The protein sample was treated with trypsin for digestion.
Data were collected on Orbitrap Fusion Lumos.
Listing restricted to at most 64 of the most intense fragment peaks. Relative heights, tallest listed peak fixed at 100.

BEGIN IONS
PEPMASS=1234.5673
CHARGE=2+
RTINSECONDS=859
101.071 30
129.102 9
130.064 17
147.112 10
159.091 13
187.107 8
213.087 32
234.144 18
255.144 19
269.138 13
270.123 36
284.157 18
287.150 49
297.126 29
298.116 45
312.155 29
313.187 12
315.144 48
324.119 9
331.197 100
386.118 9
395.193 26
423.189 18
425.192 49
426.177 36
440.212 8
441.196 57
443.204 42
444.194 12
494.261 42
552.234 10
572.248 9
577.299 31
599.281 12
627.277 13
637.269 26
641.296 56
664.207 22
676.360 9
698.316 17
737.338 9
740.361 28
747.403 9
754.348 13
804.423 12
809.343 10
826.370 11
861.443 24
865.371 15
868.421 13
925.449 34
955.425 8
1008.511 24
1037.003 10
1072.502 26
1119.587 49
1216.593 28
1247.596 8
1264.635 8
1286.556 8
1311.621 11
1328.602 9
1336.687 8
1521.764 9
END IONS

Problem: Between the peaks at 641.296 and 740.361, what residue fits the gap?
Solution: It works out to 99.065, which fits valine (V) (residue mass 99.068).

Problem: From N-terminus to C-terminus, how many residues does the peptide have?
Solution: Peptide length = 21 residues.

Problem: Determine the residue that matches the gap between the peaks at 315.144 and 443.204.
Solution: gap=128.060; residue=glutamine (Q); residue mass=128.059

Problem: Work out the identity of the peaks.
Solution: 147.112 [y1], 234.144 [y2], 331.197 [y3], 494.261 [y4], 641.296 [y5], 740.361 [y6], 868.421 [y8], 925.449 [y9], 1072.502 [y10], 315.144 [b2], 443.204 [b3], 754.348 [b6], 129.102 [y1-H2O], 313.187 [y3-H2O], 577.299 [y5-CH4SO], 676.360 [y6-CH4SO], 747.403 [y7-CH4SO], 804.423 [y8-CH4SO], 861.443 [y9-CH4SO], 1008.511 [y10-CH4SO], 1264.635 [y12-CH4SO], 298.116 [b2-NH3], 425.192 [b3-H2O], 426.177 [b3-NH3], 637.269 [b5-H2O], 101.071 [a1], 287.150 [a2], 213.087 [int PD], 312.155 [int PDV], 440.212 [int QPDV], 441.196 [int PDVE], 627.277 [int PDVEW], 698.316 [int PDVEWA], 159.091 [immonium W]

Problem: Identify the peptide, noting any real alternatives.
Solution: QWQPDVEWAQQFGGAVM[+15.9949]YPSK - 99%